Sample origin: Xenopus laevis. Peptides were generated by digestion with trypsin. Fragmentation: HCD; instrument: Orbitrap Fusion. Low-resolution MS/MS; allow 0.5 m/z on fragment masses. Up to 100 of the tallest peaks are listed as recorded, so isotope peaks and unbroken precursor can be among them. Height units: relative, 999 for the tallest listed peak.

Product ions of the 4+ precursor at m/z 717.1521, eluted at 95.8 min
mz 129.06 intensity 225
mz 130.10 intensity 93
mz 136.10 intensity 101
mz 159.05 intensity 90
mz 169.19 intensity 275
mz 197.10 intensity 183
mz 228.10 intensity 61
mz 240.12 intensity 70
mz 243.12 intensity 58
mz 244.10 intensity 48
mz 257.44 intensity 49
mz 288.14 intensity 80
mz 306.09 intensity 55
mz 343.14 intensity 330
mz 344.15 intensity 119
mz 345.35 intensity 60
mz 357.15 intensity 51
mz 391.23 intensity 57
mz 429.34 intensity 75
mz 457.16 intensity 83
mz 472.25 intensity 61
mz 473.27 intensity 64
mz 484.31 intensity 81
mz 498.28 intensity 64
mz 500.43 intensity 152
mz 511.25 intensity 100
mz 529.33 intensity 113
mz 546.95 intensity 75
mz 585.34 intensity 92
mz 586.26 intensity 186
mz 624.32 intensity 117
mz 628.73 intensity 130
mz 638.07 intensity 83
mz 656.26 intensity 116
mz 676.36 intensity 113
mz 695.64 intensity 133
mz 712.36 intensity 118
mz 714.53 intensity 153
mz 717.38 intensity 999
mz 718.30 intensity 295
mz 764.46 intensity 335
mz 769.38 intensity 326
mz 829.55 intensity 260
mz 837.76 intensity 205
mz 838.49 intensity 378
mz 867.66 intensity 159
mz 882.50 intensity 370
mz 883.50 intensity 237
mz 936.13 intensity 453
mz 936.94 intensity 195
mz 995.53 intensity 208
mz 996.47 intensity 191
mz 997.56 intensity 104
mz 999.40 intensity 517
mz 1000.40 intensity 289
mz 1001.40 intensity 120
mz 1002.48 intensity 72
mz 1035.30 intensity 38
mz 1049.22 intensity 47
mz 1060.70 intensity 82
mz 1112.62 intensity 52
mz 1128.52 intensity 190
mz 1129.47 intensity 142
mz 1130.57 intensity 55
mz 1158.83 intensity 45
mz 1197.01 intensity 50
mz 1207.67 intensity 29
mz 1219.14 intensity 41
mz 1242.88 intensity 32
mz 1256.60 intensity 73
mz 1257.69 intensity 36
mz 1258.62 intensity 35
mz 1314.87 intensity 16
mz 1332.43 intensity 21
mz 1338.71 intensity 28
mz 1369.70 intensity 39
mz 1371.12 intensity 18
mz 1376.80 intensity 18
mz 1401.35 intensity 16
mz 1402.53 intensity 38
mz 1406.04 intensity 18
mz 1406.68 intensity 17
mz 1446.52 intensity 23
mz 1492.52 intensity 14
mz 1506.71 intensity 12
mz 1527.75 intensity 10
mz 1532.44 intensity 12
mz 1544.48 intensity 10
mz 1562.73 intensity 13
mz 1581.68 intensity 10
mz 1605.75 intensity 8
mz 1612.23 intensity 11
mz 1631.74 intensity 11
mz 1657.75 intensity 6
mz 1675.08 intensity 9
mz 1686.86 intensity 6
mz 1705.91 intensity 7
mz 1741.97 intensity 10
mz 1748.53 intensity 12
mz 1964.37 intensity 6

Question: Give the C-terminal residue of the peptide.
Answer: It is arginine (R).

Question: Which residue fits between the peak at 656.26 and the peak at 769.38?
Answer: They sit 113.12 apart, and that matches leucine or isoleucine (L/I) (residue mass 113.08).

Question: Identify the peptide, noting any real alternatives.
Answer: GLLDKELILPVFGTLKEPGTNTWPAR
Estimated confidence: 99%

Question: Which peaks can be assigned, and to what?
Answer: 343.14 y3 | 529.33 y4 | 999.40 y9 | 500.43 y9^2 | 1128.52 y10 | 1256.60 y11 | 628.73 y11^2 | 1369.70 y12 | 1527.75 y14 | 764.46 y14^2 | 837.76 y15^2 | 936.13 y17^2 | 624.32 y17^3 | 1049.22 y19^2 | 656.26 b6 | 769.38 b7 | 882.50 b8 | 995.53 b9 | 498.28 b9^2 | 546.95 b10^2 | 1338.71 b12 | 228.10 y2-H2O | 511.25 y4-H2O | 586.26 y16-H2O^3 or y16-NH3^3 | 159.05 imm. W | 883.50 b8 isotope | 1000.40 y9 isotope | 1129.47 y10 isotope | 1257.69 y11 isotope

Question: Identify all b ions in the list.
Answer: b6, b7, b8, b9, b10 and b12.

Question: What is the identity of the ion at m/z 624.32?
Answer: For m/z 624.32, the assignment is y17^3: the last 17 residues (PVFGTLKEPGTNTWPAR), charge 3+.

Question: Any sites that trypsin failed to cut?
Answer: 2 in total, after K5 and K16.

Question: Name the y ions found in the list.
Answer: y3, y4, y9, y10, y11, y12, y14, y15, y17 and y19.